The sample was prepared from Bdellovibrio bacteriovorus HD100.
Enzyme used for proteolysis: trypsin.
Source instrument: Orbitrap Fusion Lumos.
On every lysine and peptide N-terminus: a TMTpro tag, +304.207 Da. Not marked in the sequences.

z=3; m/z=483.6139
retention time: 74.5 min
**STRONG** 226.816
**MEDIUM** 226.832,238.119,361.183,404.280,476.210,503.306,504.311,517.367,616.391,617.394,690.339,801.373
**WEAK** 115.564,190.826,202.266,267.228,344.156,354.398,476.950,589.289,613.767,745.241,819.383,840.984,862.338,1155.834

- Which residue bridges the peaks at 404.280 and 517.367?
  Taking the difference yields 113.087, in agreement with leucine or isoleucine (L/I), residue mass 113.084.

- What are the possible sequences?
  VIIETLDGER [very strong]

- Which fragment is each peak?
  y3-NH3 at 344.156 | y3 at 361.183 | b1 at 404.280 | y4 at 476.210 | b2 at 517.367 | y5 at 589.289 | y6 at 690.339 | y7-H2O at 801.373 | y7 at 819.383

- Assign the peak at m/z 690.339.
  Ion: y6. m/z: 690.339. Corresponds to the last 6 residues (TLDGER), charge 1+.